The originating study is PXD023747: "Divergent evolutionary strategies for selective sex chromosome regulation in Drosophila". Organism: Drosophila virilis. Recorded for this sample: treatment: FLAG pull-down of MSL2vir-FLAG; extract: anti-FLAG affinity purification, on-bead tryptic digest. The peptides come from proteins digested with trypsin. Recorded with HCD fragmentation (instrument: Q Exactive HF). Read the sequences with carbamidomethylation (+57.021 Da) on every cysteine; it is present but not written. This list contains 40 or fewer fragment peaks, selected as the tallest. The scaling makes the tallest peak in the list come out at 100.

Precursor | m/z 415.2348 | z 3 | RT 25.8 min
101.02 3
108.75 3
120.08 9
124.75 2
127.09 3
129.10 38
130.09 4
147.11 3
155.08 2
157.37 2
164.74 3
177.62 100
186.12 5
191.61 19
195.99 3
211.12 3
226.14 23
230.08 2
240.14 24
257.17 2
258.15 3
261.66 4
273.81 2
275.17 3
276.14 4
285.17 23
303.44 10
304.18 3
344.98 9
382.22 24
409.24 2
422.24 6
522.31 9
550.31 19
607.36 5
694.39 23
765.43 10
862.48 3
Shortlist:
1) ARGPPASGKFQK (confidence 0.99)
Modified residues: none | Error: -0.6 ppm | Bonds covered: 8 of 11 | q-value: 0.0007 | Precursor neutral mass: 1242.683 Da
Fragment matches: immonium F = 120.08; internal GP-CO = 127.09; y1-H2O = 129.10; y1-NH3 = 130.09; y1 = 147.11; internal GP = 155.08; internal GK = 186.12; b4²⁺ = 191.61; b2-NH3 = 211.12; b5²⁺ = 240.14; a3 = 257.17; y2-NH3 = 258.15; y2 = 275.17; internal FQ = 276.14; b3 = 285.17; y5²⁺ = 304.18; b4 = 382.22; prec-H2O³⁺ = 409.24; y3 = 422.24; a6 = 522.31; b6 = 550.31; y5 = 607.36; y6 = 694.39; y7 = 765.43; y8 = 862.48